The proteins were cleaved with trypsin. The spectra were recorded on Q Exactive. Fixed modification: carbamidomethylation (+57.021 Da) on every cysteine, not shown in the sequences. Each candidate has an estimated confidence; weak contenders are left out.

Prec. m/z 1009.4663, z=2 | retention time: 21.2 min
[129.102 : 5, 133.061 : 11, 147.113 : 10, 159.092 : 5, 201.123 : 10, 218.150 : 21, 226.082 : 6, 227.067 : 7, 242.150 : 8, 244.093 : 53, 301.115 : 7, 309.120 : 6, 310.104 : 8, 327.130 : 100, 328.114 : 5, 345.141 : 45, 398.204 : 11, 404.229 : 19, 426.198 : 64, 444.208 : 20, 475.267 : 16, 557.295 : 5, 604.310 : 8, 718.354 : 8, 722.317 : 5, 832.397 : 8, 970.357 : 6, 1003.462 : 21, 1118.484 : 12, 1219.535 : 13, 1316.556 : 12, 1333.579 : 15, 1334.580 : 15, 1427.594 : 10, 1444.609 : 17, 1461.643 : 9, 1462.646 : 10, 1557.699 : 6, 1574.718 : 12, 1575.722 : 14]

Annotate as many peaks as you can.
147.113 y1 +K, 218.150 y2 +A, 404.229 y3 +W, 475.267 y4 +A, 604.310 y5 +E, 718.354 y6 +N, 832.397 y7 +N, 1003.462 y9 +GN, 1118.484 y10 +D, 1219.535 y11 +T, 1333.579 y12 +N, 1461.643 y13 +Q, 1574.718 y14 +I, 244.093 b2 +DQ, 345.141 b3 +T, 444.208 b4 +V, 557.295 b5 +I, 129.102 y1-H2O, 201.123 y2-NH3, 1316.556 y12-NH3, 1444.609 y13-NH3, 722.317 y13-H2O(2+), 1557.699 y14-NH3, 226.082 b2-H2O, 227.067 b2-NH3, 327.130 b3-H2O, 328.114 b3-NH3, 426.198 b4-H2O, 242.150 internal IQ, 159.092 imm. W, 1334.580 y12+i, 1462.646 y13+i, 1575.722 y14+i

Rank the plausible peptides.
DQTVIQNTDGNNNEAWAK
Reliability: 0.99

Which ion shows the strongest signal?
The signal at m/z 327.130 is annotated b3-H2O: the first 3 residues (DQT), charge 1+ after loss of water.